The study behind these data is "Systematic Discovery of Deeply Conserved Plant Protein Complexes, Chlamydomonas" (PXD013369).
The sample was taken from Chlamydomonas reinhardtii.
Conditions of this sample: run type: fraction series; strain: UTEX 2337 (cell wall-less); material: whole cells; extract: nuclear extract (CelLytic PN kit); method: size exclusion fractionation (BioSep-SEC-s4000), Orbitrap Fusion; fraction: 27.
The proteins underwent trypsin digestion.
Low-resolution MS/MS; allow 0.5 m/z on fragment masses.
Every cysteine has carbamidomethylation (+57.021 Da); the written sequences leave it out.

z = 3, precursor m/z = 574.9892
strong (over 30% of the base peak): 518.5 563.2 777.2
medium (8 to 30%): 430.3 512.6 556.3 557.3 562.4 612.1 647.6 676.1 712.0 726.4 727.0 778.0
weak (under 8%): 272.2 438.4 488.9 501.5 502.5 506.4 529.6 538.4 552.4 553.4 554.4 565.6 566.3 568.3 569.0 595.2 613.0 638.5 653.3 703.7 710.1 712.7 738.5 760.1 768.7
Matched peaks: 430.3 [y4], 438.4 [y8^2], 488.9 [y9^2], 538.4 [y10^2], 612.1 [y11^2], 676.1 [y12^2], 726.4 [y13^2], 777.2 [y14^2], 518.5 [y14^3], 556.3 [y15^3], 272.2 [b3], 647.6 [b12^2]
Match: GITTQFVTAFKVPASR, probability 0.99
Chemical formula: C79H127N21O22 | Calculated monoisotopic mass: 1721.9465 Da | Precursor mass error: -0.4 ppm | Intensity explained: 44% | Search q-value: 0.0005 | From protein: TRUD domain-containing protein (CHLRE_01g007651v5, A0A2K3E560) | Protein's organism: Chlamydomonas reinhardtii